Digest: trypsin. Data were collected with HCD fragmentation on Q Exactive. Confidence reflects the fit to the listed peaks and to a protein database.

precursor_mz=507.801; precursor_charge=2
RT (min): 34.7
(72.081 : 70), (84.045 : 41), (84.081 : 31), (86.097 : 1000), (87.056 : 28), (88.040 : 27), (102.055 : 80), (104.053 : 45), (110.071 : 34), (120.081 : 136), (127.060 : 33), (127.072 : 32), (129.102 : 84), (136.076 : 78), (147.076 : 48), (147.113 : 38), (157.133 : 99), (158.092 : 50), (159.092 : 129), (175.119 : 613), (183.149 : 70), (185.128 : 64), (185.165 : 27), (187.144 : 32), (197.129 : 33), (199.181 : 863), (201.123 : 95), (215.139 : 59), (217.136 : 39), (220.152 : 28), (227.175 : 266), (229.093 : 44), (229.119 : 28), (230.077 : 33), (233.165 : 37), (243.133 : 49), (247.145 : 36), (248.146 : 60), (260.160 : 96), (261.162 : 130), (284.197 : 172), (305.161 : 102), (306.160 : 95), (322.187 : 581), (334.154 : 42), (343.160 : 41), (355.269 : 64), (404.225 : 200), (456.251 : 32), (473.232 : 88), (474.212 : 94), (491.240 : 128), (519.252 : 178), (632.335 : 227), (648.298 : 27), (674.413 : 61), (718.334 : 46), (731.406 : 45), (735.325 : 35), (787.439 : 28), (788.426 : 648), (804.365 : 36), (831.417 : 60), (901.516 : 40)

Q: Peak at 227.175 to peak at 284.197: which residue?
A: For a gap of 57.022, the match is glycine (G), with residue mass 57.021.

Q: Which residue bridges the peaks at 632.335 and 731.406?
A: The difference is 99.071, which corresponds to valine (V), residue mass 99.068.

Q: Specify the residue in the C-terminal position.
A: Arginine [R].

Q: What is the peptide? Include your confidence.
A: LIGVIDAGTR, 99%

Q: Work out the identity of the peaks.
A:
ion	m/z
immonium V	72.081
immonium L/I	86.097
immonium D	88.040
y1-NH3	158.092
y1	175.119
a2	199.181
internal ID-CO	201.123
b2	227.175
internal ID	229.119
b3	284.197
y4	404.225
y5	519.252
y6	632.335
y7	731.406
y8	788.426
y9	901.516

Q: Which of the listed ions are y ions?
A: y1, y4, y5, y6, y7, y8 and y9.

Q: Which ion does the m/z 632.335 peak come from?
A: m/z: 632.335 | Ion: y6 | Description: the last 6 residues (IDAGTR), charge 1+

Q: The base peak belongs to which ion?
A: Peak at m/z 86.097, assigned immonium L/I: the immonium ion of leucine or isoleucine.

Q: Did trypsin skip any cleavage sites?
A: None were missed.